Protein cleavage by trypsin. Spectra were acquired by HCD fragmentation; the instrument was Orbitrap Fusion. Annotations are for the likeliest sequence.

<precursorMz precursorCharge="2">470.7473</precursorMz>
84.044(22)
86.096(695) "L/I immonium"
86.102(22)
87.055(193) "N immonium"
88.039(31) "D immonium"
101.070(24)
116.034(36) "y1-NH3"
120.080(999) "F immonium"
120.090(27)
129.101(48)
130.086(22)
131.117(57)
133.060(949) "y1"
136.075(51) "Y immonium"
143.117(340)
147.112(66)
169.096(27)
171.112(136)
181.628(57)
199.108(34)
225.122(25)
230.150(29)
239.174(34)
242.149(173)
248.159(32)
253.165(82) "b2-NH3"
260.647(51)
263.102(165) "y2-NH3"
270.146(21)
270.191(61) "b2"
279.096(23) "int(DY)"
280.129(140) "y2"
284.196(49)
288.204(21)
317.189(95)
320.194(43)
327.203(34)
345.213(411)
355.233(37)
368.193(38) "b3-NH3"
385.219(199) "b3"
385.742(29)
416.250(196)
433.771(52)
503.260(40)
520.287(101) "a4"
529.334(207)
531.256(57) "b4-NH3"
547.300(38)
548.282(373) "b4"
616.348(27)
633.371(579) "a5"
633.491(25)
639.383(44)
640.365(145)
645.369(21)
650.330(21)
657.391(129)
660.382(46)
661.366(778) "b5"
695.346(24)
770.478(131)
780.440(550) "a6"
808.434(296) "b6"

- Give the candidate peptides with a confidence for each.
  IRDYLFN
Est. probability: 95%

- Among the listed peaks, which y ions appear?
  y1 and y2.

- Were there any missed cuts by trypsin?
  Missed sites: 1, after R2.

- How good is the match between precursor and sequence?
  The mass error is -1.5 ppm, as the calculated m/z is 470.7480.